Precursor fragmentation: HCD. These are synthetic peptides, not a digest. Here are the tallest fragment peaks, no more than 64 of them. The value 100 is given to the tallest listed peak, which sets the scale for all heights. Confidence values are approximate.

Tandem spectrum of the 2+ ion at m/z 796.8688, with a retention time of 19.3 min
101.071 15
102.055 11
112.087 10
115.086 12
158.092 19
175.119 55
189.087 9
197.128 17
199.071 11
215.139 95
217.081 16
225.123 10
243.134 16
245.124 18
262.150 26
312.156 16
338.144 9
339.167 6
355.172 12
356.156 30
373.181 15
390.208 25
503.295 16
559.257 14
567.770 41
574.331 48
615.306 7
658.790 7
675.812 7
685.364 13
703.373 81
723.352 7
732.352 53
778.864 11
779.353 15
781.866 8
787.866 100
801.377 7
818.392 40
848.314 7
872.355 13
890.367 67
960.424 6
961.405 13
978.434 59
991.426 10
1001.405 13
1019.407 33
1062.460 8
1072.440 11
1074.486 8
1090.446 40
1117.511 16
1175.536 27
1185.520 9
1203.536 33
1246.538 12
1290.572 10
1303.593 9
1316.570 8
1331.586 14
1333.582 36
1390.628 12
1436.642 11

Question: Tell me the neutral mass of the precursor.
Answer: 1591.723 Da, the result of (m/z minus 1.00728) times 2.

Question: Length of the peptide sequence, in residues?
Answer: The peptide has 13 residues.

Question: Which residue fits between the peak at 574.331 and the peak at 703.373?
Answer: The gap is 129.042, which matches glutamate (E), residue mass 129.043.

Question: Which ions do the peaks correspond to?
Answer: y1 +R = 175.119, y2 +S = 262.150, y3 +Q = 390.208, y4 +L = 503.295, y5 +A = 574.331, y6 +E = 703.373, y7 +D = 818.392, y8 +C(+57.02) = 978.434, y9(2+) +R = 567.770, y11(2+) +SE = 675.812, y12(2+) +I = 732.352, b2 +EI = 243.134, b5 +SER = 615.306, b7 +C(+57.02)D = 890.367, b8 +E = 1019.407, b9 +A = 1090.446, b10 +L = 1203.536, b11 +Q = 1331.586, y1-17 = 158.092, y2-17 = 245.124, y3-17 = 373.181, y6-18 = 685.364, y7-17 = 801.377, y8-18 = 960.424, y8-17 = 961.405, y9-17 = 1117.511, y9-17(2+) = 559.257, y10-17 = 1246.538, y11-17 = 1333.582, y12-18(2+) = 723.352, b2-18 = 225.123, b3-18 = 312.156, b7-18 = 872.355, b8-18 = 1001.405, b9-18 = 1072.440, b10-18 = 1185.520, a1 = 102.055, a2 = 215.139, a10 = 1175.536, a11 = 1303.593, precursor-18(2+) = 787.866, int(SE-28) = 189.087, int(SE-18) = 199.071, int(SE) = 217.081, immonium Q = 101.071, immonium R-17 = 112.087

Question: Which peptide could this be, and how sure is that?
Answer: EISERC(+57.02)DEALQSR
Match confidence: 99%